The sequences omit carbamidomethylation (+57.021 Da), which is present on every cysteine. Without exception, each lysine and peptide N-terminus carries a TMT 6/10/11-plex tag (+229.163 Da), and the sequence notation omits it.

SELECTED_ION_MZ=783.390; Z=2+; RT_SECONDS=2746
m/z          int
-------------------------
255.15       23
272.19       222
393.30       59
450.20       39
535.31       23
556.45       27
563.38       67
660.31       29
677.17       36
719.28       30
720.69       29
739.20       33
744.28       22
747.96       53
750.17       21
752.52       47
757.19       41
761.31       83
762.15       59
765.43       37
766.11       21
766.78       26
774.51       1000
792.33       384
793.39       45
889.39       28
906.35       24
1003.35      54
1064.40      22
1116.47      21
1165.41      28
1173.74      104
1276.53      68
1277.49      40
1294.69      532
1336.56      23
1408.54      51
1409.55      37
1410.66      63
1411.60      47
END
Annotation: 272.19 (y2), 1003.35 (y9), 1116.47 (y10), 1173.74 (y11), 393.30 (b1), 450.20 (b2), 563.38 (b3), 792.33 (b5), 906.35 (b6), 1064.40 (b8), 1165.41 (b9), 1294.69 (b10), 255.15 (y2-NH3), 1276.53 (b10-H2O), 535.31 (a3), 793.39 (b5 M+1)
Interpretation: YGINDNGTTEPR [0.99]
Modifications: only the fixed ones
Molecular formula: C63[13C]4H105N18[15N]O24
Matched intensity: 48%
Backbone bonds with an ion: 8 of 11
Stretches of unproven order: N4-D5, G7-T8, P11-R12

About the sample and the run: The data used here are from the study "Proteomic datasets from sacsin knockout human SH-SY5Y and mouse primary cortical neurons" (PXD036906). Sample: Mus musculus. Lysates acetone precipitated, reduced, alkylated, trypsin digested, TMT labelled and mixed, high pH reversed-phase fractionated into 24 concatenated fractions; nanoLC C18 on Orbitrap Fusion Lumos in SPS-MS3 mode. Protease used: trypsin. Peptide fragmentation: CID. Fragment tolerance: 0.5 m/z.